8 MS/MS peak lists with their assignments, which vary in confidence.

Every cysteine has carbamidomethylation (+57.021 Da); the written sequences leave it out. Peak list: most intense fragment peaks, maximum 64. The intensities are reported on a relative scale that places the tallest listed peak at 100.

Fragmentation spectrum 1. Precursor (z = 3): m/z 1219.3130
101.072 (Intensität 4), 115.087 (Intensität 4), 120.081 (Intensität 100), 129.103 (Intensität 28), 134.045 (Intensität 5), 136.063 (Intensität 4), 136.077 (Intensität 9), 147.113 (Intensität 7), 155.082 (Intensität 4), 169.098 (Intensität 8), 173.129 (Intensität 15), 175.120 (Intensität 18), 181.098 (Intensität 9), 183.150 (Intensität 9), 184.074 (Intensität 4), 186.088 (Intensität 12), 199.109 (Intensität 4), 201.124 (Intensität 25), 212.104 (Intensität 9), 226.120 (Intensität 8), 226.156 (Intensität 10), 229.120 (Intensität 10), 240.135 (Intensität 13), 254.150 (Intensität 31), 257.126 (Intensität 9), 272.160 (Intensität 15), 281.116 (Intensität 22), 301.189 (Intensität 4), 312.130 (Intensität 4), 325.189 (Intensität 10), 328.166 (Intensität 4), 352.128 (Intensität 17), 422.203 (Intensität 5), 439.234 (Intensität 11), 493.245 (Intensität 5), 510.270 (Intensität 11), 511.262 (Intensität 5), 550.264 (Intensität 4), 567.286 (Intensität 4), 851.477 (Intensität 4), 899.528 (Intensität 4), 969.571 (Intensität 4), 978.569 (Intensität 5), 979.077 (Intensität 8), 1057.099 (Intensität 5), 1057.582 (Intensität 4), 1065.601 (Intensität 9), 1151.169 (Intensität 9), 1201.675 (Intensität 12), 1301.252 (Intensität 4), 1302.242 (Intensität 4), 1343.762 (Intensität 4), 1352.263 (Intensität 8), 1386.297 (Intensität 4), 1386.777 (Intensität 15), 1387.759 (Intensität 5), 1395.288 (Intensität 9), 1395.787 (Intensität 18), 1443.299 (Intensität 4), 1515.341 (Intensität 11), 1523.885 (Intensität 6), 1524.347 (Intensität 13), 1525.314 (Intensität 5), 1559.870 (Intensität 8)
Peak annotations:
ion	m/z
Imm-Q	101.072
y1+	175.120
b3-H3PO4+	254.150
int. AAN	257.126
int. LTG	272.160
b4-H3PO4+	325.189
b3+	352.128
b5-H3PO4+	439.234
b6-H3PO4+	510.270
b7-H3PO4+	567.286
y9+	899.528
y19-H2O++	969.571
y19++	978.569
y19++ isotope	979.077
y21-NH3++	1057.099
y21++	1065.601
y26++	1301.252
y28-H2O++	1386.297
y28-NH3++	1386.777
y28++	1395.288
y28++ isotope	1395.787
y29-NH3++	1443.299
y31-NH3++	1515.341
Top hit: S[Phospho]LAANAGSISTSLTGISSPAPIRPTQPVPIGGISLSR with an M+2 precursor
Reliability: moderate
Next best: SLAANAGS[Phospho]ISTSLTGISSPAPIRPTQ[Deamidated]PVPIGGISLSR with an M+1 precursor - very low; SLAANAGS[Phospho]ISTSLTGISSPAPIRPTQPVPIGGISLSR with an M+2 precursor - very low
Measured neutral mass: 3654.917 Da (M+2 peak)

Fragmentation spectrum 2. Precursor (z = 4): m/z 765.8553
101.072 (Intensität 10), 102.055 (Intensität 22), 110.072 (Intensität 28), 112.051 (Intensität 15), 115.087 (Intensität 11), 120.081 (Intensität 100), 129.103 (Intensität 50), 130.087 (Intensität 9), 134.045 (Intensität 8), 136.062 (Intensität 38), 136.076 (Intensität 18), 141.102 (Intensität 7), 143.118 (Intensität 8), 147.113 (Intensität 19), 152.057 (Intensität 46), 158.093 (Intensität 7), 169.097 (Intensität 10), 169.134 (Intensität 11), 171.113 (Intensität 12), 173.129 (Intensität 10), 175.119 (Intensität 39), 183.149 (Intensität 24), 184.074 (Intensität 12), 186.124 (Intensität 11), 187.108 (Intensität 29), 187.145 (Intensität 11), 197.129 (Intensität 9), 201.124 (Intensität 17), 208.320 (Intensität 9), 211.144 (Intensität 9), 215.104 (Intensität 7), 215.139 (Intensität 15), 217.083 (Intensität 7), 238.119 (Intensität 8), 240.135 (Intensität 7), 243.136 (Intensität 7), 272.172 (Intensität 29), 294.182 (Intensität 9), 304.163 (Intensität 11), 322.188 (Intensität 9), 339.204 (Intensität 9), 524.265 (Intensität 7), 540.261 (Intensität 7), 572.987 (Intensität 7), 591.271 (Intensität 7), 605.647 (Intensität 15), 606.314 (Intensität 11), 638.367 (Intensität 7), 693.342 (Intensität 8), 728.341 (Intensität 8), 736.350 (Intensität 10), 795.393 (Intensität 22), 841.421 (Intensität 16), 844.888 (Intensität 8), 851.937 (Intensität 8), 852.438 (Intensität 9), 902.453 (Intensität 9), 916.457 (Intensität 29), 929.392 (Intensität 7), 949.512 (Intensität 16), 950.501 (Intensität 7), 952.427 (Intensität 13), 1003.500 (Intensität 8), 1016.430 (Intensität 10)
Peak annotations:
ion	m/z
Imm-Q	101.072
a1+	102.055
Imm-H	110.072
Imm-F	120.081
y1-NH3+	158.093
y1+	175.119
y2+	322.188
y4+	540.261
y6-CH4SO+	736.350
b15-H3PO4++	795.393
y14++	844.888
b16-H3PO4++	851.937
b16-H3PO4++ isotope	852.438
b17-H3PO4++	916.457
y7+	929.392
y8-CH4SO+	952.427
y8+	1016.430
Top hit: ERAQS[Phospho]LAGHRPSSTELEISEMEAM[Oxidation]FR with an M+2 precursor
Reliability: very low
Next best: ERAQSLAGHRPS[Phospho]STELEISEM[Oxidation]EAMFR with an M+2 precursor - very low; ERAQSLAGHRPS[Phospho]STELEISEMEAM[Oxidation]FR with an M+2 precursor - very low; ERAQSLAGHRPSS[Phospho]TELEISEMEAM[Oxidation]FR with an M+2 precursor - very low
Positional isomers that this scan does not fully resolve.
Measured neutral mass: 3059.392 Da (M+2 peak)

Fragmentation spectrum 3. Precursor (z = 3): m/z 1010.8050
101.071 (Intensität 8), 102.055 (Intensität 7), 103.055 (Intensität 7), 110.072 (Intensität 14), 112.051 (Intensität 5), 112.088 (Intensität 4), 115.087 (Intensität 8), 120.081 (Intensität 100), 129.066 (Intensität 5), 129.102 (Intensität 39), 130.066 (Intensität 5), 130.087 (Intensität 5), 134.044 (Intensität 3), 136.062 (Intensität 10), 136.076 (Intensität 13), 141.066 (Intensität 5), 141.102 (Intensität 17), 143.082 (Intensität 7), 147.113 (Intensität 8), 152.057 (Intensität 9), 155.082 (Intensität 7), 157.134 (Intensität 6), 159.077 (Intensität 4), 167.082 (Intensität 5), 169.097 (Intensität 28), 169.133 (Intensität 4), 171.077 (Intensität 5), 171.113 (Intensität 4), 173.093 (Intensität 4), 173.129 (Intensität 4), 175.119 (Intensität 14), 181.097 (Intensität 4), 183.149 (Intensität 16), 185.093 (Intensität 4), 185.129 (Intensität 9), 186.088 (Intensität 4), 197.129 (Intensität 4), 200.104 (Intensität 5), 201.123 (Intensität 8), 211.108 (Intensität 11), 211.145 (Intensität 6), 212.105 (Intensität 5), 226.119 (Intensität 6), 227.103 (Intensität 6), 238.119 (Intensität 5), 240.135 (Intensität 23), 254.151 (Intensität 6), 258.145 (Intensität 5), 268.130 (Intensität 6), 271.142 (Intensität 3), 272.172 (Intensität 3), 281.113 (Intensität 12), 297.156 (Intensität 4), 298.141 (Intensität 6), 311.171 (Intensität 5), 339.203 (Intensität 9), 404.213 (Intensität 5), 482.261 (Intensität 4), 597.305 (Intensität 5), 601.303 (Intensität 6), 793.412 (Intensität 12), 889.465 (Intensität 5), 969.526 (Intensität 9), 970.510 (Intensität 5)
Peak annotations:
ion	m/z
Imm-Q	101.071
Imm-E	102.055
Imm-H	110.072
Imm-F	120.081
y1-H2O+	129.102
y1-NH3+	130.087
b3-H2O++	141.102
y1+	147.113
int. AAP	240.135
int. PIQ	339.203
y4+	482.261
y7+	793.412
b9+	969.526
Top hit: KLGHSEFGLPIQSAAPST[Phospho]PGT[Phospho]PVDSTFK with an M+1 precursor
Reliability: very low
Next best: KLGHSEFGLPIQSAAPS[Phospho]TPGT[Phospho]PVDSTFK with an M+1 precursor - very low; KLGHSEFGLPIQSAAPS[Phospho]T[Phospho]PGTPVDSTFK with an M+1 precursor - very low
Positional isomers that this scan does not fully resolve.
Measured neutral mass: 3029.393 Da (M+1 peak)

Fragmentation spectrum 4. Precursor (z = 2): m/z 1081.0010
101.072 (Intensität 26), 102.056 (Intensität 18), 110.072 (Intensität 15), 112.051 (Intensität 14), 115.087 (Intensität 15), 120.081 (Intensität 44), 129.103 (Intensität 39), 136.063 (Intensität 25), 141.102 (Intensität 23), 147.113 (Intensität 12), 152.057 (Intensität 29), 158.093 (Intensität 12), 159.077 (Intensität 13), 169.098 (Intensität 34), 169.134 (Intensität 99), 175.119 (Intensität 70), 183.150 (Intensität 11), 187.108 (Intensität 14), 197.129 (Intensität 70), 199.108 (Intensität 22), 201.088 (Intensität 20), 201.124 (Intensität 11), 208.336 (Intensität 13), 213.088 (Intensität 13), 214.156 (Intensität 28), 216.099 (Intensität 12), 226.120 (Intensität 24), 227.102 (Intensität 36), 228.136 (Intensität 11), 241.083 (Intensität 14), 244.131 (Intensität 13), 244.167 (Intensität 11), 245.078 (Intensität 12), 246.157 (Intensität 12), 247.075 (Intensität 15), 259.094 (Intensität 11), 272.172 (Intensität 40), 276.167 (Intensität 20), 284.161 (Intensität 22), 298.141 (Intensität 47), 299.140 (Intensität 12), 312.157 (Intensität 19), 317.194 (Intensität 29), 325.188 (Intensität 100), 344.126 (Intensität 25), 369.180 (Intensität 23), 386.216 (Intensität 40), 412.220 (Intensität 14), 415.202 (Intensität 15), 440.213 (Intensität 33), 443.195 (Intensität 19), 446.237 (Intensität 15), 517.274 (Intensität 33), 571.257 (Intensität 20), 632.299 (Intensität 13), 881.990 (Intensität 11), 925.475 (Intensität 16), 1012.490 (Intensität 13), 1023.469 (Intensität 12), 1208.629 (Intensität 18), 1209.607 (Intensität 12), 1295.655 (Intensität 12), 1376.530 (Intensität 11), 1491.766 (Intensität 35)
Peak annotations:
ion	m/z
Imm-Q	101.072
Imm-E	102.056
y1-NH3+	158.093
y1+	175.119
b2+	247.075
b3+	344.126
y3+	386.216
a4+	415.202
b4+	443.195
b5+	571.257
y9-H3PO4+	1012.490
y11-H3PO4+	1208.629
y12-H3PO4+	1295.655
y14-H3PO4+	1491.766
Top hit: MDPVQPVSPVSPLMES[Phospho]PNR with an M+1 precursor
Reliability: moderate
Next best: MDPVQPVSPVS[Phospho]PLMESPNR with an M+1 precursor - very low
Positional isomers that this scan does not fully resolve.
Measured neutral mass: 2159.987 Da (M+1 peak)

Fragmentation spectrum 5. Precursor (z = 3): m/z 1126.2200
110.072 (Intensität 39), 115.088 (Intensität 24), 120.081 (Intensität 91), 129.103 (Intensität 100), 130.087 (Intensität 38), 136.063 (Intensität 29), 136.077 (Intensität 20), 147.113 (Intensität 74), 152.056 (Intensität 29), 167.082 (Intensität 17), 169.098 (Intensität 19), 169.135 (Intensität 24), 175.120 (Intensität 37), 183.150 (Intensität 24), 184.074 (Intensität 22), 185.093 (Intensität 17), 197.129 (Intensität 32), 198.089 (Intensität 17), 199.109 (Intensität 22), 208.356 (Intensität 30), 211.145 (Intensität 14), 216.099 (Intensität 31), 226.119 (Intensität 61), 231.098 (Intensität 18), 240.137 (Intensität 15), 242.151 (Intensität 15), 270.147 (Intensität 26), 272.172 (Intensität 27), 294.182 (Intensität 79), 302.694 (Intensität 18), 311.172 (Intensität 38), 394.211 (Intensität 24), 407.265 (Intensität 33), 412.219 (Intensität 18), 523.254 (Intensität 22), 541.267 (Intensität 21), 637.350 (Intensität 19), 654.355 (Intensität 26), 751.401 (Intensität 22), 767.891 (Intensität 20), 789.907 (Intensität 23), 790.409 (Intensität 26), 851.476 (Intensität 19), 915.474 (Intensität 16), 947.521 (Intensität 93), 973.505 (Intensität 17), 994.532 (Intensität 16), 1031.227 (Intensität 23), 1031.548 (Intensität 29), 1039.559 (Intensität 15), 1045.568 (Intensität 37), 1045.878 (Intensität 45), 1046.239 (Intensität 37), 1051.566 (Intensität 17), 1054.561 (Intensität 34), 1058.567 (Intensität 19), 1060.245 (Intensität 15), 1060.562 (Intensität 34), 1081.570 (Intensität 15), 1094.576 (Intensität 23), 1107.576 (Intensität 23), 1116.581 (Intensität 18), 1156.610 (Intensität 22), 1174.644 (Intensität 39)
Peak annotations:
ion	m/z
Imm-F	120.081
y1-H2O+	129.103
y1-NH3+	130.087
y1+	147.113
int. LGA	242.151
b3-H3PO4+	270.147
y2+	294.182
int. PVN	311.172
y3+	407.265
int. PVNT	412.219
y5+	637.350
y6+	751.401
y16++	851.476
y8+	947.521
y11+	1174.644
Top hit: S[Phospho]SLPQST[Phospho]PGRTSRGTTAELLGAVPVNTELFK with an M+2 precursor
Reliability: very low
Next best: S[Phospho]SLPQS[Phospho]TPGRTSRGTTAELLGAVPVNTELFK with an M+2 precursor - very low; S[Phospho]SLPQSTPGRTS[Phospho]RGTTAELLGAVPVNTELFK with an M+2 precursor - very low; S[Phospho]SLPQSTPGRTSRGTT[Phospho]AELLGAVPVNTELFK with an M+2 precursor - very low
Positional isomers that this scan does not fully resolve.
Measured neutral mass: 3375.638 Da (M+2 peak)

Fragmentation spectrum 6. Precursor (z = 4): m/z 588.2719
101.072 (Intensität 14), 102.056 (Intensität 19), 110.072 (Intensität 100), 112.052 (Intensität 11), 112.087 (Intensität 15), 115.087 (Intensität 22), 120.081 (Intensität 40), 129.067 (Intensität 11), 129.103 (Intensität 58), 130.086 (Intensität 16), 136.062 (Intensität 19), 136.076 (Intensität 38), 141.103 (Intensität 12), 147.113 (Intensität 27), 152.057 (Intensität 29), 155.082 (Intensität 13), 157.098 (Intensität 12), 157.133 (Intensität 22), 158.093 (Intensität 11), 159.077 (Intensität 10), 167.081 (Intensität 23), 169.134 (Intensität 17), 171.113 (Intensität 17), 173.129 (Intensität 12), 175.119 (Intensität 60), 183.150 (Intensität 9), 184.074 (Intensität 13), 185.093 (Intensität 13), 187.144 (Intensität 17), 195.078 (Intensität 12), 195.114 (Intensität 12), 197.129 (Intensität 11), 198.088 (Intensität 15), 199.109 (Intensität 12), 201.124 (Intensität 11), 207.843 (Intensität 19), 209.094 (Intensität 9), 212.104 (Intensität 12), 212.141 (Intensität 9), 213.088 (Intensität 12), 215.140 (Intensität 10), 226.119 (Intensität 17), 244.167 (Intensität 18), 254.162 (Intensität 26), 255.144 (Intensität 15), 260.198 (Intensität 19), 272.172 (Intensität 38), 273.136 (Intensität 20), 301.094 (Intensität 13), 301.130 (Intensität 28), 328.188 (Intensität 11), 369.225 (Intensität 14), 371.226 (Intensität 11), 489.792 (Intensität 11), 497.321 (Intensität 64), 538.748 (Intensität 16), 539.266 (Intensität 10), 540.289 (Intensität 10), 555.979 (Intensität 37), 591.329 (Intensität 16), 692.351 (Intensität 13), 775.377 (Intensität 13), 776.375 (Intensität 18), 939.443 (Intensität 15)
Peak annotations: no assignments
Top hit: no reliable match
Measured neutral mass: 2349.058 Da

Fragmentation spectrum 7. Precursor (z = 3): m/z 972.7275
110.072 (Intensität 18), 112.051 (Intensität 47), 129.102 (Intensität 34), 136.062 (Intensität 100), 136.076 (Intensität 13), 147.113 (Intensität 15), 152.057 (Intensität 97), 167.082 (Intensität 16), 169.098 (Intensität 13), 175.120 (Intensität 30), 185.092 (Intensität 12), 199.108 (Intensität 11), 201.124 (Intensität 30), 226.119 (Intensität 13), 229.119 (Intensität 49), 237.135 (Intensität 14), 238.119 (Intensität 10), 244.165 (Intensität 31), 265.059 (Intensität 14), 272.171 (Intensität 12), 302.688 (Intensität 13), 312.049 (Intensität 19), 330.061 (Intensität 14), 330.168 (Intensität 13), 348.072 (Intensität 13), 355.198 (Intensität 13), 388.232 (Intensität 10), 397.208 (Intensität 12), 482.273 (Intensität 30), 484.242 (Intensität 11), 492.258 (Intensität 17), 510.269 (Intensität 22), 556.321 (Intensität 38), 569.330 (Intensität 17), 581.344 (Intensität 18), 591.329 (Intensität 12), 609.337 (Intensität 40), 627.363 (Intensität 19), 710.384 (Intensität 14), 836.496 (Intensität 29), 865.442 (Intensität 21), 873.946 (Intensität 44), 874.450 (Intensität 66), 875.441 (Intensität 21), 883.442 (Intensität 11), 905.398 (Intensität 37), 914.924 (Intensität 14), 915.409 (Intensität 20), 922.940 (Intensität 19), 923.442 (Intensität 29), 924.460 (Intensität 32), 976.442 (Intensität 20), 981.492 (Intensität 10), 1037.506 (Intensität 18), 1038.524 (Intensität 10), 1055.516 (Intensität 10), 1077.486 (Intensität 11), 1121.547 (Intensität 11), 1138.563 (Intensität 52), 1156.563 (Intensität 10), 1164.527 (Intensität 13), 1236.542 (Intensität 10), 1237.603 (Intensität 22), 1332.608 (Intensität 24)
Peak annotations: no assignments
Top hit: none found
Measured neutral mass: 2915.161 Da

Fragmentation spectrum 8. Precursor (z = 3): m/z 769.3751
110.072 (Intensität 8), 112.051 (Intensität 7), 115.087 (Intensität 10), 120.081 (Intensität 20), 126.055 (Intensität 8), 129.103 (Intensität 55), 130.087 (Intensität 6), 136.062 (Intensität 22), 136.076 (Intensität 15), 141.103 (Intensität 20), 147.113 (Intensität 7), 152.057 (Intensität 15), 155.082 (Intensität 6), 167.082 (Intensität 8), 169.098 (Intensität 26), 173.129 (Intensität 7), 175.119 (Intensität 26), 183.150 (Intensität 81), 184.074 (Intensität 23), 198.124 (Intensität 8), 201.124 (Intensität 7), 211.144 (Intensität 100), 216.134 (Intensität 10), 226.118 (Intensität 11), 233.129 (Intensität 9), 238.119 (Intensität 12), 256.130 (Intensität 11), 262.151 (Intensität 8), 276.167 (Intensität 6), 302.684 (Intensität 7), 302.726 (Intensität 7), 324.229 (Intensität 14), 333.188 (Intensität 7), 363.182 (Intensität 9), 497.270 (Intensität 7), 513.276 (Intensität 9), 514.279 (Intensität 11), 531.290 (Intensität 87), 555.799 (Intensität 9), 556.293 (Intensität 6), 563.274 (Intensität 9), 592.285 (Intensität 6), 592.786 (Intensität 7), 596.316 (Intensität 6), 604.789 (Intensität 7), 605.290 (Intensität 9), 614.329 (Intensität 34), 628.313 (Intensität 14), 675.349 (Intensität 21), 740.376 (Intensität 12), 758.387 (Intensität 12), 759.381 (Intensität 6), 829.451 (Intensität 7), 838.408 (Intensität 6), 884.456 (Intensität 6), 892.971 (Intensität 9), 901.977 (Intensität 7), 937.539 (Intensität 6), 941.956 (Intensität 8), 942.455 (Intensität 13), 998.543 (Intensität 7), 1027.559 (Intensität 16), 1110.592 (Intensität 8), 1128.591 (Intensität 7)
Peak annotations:
ion	m/z
Imm-F	120.081
int. PA-CO	141.103
int. PA	169.098
y1+	175.119
a2+	183.150
int. SK-H2O	198.124
b2+	211.144
int. SK	216.134
int. PAS-H2O	238.119
int. PAS	256.130
y2+	262.151
b3+	324.229
y3+	333.188
y5-H2O+	513.276
y10-H3PO4++	514.279
y5+	531.290
y10++	563.274
y11-H3PO4++	604.789
y11-H3PO4++ isotope	605.290
y6-H3PO4+	614.329
y8-H3PO4+	829.451
y18-H3PO4++	941.956
y18-H3PO4++ isotope	942.455
y10-H3PO4+	1027.559
Top hit: IPLPASFGSKT[Phospho]PTSKT[Phospho]PTASR with an M+2 precursor
Reliability: moderate
Next best: IPLPASFGS[Phospho]KTPTSKT[Phospho]PTASR with an M+2 precursor - very low; IPLPAS[Phospho]FGSKTPTSKT[Phospho]PTASR with an M+2 precursor - very low
Positional isomers that this scan does not fully resolve.
Measured neutral mass: 2305.103 Da (M+2 peak)

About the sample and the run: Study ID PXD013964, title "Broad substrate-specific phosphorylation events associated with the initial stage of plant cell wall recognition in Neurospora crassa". Organism: Neurospora crassa. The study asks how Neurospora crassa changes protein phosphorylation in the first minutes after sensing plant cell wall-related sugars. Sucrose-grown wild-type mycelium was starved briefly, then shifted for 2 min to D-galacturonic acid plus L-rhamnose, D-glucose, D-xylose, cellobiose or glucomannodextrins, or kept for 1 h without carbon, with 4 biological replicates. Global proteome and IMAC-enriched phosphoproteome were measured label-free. Proteolysis was carried out with trypsin. The instrument was Q Exactive.